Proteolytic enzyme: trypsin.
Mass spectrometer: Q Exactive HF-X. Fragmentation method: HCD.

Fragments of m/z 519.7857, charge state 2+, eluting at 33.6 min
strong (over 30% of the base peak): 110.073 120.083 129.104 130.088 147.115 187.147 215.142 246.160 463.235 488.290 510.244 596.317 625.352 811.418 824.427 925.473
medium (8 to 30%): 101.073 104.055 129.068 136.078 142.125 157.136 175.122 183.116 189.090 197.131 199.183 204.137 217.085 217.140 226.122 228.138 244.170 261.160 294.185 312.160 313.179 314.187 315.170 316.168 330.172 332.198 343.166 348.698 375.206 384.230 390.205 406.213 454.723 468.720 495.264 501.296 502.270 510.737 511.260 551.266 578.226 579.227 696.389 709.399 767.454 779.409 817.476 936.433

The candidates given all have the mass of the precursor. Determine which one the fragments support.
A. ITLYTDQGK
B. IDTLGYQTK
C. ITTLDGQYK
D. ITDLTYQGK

Which one? D, ITDLTYQGK. A count of matched b and y ions gives 7 for A, 5 for B, 6 for C and 9 for D.

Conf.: 99%
Fragment matches:
101.073 → immonium Q
129.104 → y1-H2O
130.088 → y1-NH3
136.078 → immonium Y
147.115 → y1
187.147 → a2
197.131 → b2-H2O
204.137 → y2
215.142 → b2
312.160 → b3-H2O
314.187 → y3-H2O
315.170 → y3-NH3
330.172 → b3
332.198 → y3
495.264 → y4
596.317 → y5
709.399 → y6
824.427 → y7
925.473 → y8